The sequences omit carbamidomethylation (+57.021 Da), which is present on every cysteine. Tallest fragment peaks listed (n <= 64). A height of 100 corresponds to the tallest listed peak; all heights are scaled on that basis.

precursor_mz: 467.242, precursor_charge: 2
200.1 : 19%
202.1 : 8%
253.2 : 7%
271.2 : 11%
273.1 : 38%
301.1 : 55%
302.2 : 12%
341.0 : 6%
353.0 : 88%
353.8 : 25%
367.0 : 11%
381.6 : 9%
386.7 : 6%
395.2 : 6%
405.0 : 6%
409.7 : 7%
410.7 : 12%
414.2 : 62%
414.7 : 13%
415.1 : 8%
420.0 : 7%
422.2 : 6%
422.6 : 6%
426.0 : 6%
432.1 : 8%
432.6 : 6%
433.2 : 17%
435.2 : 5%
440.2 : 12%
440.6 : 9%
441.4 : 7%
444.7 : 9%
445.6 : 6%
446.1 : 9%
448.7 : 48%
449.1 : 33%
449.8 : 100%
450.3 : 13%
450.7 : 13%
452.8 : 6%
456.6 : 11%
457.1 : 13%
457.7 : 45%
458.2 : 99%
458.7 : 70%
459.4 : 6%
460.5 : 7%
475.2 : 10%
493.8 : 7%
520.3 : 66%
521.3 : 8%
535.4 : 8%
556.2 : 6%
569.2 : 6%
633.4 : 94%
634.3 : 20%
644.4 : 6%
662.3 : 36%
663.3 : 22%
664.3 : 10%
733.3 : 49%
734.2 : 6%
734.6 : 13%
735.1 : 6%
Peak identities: 433.2 = y4 | 520.3 = y5 +S | 633.4 = y6 +I | 367.0 = y7^2+ +V | 395.2 = y8^2+ +G | 202.1 = b3 +SGG | 301.1 = b4 +V | 414.2 = b5 +I | 458.2 = p-H2O^2+ | 521.3 = y5 M+1 | 634.3 = y6 M+1
Peptide matches:
1) SGGVISSNGR, 95%
PTMs: none
Calculated mass: 932.4676 Da
Share of listed intensity explained: 33%
Backbone bonds with an ion: 5 of 9
Protein: Probable protein phosphatase 2C 8 (At1g18030, Q9LMT1)
Position in protein: 242-251
Taxon: Arabidopsis thaliana
Neutral mass: 932.469 Da

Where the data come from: The sample originates from Arabidopsis thaliana. Sample conditions: strain: Col-0; material: seedlings; time: 12 days growth; extract: Strep-Tactin affinity purification of TST-AGO1 complexes. Proteolytic enzyme: trypsin. Acquisition: CID on Orbitrap Fusion. Fragment tolerance: 0.5 m/z.